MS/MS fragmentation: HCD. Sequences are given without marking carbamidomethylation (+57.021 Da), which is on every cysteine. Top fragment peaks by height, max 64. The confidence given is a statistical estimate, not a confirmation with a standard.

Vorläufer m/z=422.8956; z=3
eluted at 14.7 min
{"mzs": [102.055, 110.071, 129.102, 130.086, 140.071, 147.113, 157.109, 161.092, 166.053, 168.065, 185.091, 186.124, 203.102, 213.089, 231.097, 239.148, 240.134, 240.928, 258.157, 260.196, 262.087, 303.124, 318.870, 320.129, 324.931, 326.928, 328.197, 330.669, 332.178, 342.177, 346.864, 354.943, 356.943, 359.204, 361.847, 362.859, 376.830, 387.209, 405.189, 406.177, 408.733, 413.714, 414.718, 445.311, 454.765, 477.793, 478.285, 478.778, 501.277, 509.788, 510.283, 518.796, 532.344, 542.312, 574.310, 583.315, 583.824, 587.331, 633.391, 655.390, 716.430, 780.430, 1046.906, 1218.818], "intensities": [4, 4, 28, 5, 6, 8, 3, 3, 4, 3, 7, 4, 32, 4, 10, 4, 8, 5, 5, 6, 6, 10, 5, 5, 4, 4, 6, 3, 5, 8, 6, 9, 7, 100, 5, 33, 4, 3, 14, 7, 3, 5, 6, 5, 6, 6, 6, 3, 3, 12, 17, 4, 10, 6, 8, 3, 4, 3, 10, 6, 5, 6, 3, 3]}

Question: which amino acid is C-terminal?
Lysine, K.

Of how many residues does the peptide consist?
Residues: 11.

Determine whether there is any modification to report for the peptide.
Affirmative: oxidation on M5.

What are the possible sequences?
TEQKM[Oxidation]TSGKIK - 99%

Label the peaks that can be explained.
| m/z | ion |
|---|---|
| 102.06 | imm(E) |
| 129.10 | y(1)-H2O |
| 130.09 | y(1)-NH3 |
| 147.11 | y(1) |
| 203.10 | a(2) |
| 213.09 | b(2)-H2O |
| 231.10 | b(2) |
| 260.20 | y(2) |
| 445.31 | y(4) |
| 454.77 | y(8)(2+) |
| 509.79 | y(9)-H2O(2+) |
| 510.28 | y(9)-NH3(2+) |
| 518.80 | y(9)(2+) |
| 532.34 | y(5) |
| 574.31 | y(10)-H2O(2+) |
| 583.32 | y(10)(2+) |
| 633.39 | y(6) |
| 716.43 | y(7)-CH4SO |
| 780.43 | y(7) |

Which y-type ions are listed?
y1, y2, y4, y5, y6, y7, y8, y9 and y10.

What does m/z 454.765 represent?
m/z 454.765 is labelled y(8)(2+), which refers to the last 8 residues (KMTSGKIK), charge 2+.